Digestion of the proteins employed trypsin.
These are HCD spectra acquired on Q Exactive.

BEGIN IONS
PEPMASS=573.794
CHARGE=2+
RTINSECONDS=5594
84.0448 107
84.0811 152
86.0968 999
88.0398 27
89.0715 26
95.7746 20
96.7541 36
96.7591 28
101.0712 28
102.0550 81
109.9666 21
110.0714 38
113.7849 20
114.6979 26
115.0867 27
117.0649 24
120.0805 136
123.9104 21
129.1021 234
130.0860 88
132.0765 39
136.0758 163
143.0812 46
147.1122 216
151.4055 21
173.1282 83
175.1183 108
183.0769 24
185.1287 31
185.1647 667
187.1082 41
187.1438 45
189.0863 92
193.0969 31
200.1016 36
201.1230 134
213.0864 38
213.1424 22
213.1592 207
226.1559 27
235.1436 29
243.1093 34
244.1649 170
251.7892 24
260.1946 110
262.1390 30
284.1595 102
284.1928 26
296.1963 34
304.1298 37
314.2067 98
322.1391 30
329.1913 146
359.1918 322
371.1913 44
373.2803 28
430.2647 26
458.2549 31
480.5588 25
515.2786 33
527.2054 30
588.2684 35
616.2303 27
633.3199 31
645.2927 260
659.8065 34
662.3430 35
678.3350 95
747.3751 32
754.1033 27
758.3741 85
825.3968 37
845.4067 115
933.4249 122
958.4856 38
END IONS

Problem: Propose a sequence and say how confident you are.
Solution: STISLGSGDGPR
How sure: 99%
Also possible: none close

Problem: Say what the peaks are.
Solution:
175.1183,y1
329.1913,y3
588.2684,y6
645.2927,y7
758.3741,y8
845.4067,y9
958.4856,y10
189.0863,b2
284.1595,b3-H2O
371.1913,b4-H2O
296.1963,internal-ISL-H2O
314.2067,internal-ISL
86.0968,immonium L/I
88.0398,immonium D
Apparently also in the isolation window: EENNFGVPDK (2+), giving y1 147.1122, y2 262.1390, y3 359.1918, y4 458.2549, y5 515.2786, y6 662.3430